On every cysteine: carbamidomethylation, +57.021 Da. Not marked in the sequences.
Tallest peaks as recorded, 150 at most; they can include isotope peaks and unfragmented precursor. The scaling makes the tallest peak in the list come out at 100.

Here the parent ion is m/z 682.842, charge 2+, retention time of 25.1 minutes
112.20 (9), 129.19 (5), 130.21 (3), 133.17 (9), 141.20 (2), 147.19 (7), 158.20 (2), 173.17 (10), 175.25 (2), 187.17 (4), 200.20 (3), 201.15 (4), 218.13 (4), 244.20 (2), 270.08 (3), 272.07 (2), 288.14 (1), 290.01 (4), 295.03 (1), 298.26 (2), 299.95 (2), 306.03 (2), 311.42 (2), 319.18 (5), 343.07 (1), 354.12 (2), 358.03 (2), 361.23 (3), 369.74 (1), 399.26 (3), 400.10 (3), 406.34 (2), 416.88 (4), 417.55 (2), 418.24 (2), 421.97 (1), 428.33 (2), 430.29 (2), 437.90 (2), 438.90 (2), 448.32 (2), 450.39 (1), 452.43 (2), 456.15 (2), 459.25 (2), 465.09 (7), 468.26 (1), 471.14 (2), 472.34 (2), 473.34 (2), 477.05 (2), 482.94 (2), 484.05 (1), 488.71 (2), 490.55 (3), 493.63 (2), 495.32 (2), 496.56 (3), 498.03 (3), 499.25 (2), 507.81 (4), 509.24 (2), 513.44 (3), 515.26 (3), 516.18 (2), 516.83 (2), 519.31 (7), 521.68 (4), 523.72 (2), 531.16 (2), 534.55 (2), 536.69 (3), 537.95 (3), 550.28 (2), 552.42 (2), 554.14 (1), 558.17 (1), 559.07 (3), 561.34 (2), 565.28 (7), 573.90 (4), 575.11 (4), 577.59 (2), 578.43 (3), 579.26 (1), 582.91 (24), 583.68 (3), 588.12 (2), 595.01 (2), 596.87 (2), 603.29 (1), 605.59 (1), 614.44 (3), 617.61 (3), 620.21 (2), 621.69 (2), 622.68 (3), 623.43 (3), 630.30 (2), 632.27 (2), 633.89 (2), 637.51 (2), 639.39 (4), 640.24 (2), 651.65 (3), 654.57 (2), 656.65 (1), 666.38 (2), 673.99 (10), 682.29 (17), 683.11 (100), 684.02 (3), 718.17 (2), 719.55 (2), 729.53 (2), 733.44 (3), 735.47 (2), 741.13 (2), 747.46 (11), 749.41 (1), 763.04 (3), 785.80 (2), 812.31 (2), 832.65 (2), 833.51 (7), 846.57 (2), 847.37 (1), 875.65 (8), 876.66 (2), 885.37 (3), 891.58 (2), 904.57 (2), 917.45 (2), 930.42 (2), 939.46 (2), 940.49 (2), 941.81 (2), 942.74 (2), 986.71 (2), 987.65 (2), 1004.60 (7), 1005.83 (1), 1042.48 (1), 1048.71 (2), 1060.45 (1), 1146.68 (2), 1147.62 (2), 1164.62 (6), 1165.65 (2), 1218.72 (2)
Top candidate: SLCEKDLAETAK
How sure: 99%
Other contenders: n/a
Calculated monoisotopic mass: 1363.6653 Da
Bond coverage: 11 of 11
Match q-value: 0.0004
From protein: Phosphoglycerate kinase (pgk, A9W5A7)
Protein positions: 238-249
Matched peaks:
  129.19 y1-H2O
  147.19 y1
  173.17 a2
  200.20 y2-H2O
  201.15 b2
  218.13 y2
  319.18 y3
  361.23 b3
  430.29 y4-H2O
  448.32 y4
  519.31 y5
  582.91 y10++
  614.44 y6-H2O
  639.39 y11++
  673.99 p-H2O++
  733.44 b6
  747.46 y7
  846.57 b7
  875.65 y8
  876.66 y8 13C
  917.45 b8
  1004.60 y9
  1164.62 y10
  1165.65 y10 13C
  1218.72 b11

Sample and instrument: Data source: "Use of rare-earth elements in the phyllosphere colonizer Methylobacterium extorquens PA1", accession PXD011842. The biological source of the sample is Methylorubrum extorquens PA1. Experimental condition: strain: PA1; material: bacterial cells. Enzyme: trypsin. Peptides were fragmented with HCD and the spectra were recorded on Orbitrap Fusion. Fragment tolerance: 0.5 m/z.